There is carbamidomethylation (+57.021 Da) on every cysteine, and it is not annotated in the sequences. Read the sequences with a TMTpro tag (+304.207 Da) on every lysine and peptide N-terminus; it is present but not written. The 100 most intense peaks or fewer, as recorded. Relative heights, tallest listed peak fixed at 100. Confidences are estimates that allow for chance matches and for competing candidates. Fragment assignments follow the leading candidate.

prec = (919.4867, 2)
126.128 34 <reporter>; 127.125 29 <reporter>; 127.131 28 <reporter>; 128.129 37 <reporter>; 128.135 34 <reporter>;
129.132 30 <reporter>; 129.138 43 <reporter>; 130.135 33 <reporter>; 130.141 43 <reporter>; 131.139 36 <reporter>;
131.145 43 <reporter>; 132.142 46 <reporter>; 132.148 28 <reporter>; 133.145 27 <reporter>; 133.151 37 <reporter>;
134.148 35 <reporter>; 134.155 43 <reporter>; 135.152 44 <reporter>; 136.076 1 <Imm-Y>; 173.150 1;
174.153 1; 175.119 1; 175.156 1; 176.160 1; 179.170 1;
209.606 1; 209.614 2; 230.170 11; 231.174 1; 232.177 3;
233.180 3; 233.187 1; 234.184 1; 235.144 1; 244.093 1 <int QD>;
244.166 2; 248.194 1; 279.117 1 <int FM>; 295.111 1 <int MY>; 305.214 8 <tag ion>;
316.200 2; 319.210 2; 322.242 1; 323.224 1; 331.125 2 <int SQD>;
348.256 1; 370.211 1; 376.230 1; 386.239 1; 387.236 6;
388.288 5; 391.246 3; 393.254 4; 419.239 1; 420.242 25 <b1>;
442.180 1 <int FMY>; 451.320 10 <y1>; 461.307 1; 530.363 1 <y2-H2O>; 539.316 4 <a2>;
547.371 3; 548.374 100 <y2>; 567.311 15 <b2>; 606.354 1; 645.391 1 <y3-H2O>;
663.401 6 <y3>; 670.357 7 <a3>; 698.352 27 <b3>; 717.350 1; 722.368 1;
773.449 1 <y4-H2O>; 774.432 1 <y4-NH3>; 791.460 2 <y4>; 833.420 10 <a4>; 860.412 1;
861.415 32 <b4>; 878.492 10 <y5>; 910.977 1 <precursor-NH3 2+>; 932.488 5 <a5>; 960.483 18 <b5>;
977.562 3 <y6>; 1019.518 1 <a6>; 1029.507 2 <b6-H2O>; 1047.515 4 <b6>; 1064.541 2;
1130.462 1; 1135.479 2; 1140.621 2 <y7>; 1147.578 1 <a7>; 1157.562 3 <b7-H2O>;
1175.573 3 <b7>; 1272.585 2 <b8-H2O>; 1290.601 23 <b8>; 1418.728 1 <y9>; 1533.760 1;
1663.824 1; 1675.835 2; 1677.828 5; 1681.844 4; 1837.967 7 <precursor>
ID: DFMYVSQDPK
Match probability: 0.99
PTMs: only the fixed ones
Formula: C71[13C]14H130N14[15N]4O24S
Calculated monoisotopic mass: 1836.9577 Da
Precursor error: +0.6 ppm
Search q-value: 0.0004
Protein: Trifunctional enzyme subunit beta, mitochondrial (HADHB, P55084)
Protein positions: 339-348
Taxon: Homo sapiens

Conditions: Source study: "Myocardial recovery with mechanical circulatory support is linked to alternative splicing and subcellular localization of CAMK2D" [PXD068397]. Species sampled: Homo sapiens. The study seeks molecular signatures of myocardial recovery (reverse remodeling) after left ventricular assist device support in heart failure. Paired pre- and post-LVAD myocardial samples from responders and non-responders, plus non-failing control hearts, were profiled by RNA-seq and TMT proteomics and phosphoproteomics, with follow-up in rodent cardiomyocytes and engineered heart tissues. Digestion: trypsin. MS used: Q Exactive HF-X. Fragment peaks have been charge-reduced to 1+ wherever their charge could be determined.